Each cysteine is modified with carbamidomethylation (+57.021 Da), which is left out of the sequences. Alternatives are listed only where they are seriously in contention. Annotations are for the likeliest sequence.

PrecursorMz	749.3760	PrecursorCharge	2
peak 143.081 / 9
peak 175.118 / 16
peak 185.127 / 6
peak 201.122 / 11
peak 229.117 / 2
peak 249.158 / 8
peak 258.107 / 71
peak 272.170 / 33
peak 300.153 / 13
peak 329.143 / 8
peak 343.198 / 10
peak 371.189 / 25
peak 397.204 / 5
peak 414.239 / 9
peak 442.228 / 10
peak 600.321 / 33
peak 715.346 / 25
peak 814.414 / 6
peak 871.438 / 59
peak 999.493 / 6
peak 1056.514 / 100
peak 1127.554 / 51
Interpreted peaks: 175.118 [y1] | 272.170 [y2] | 414.239 [y4] | 600.321 [y5] | 715.346 [y6] | 814.414 [y7] | 871.438 [y8] | 999.493 [y9] | 1056.514 [y10] | 1127.554 [y11] | 143.081 [b2] | 258.107 [b3] | 371.189 [b4] | 442.228 [b5] | 185.127 [internal LA] | 201.122 [internal DL-CO] | 229.117 [internal DL] | 300.153 [internal ADL]
Ranking: {"AADLAGQGVDWAAPR": 0.99}
Formula: C65H100N20O21; Calculated mass: 1496.7372 Da; Explained intensity: 94%; Cleavages seen: 12 of 14

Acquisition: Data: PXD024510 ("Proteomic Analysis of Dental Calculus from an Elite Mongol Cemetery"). Experimental condition: organism: Homo sapiens; material: dental calculus (archaeological); extract: SP3 protein extraction, trypsin digest. Digestion protease: trypsin. The experiment used Q Exactive as its mass spectrometer.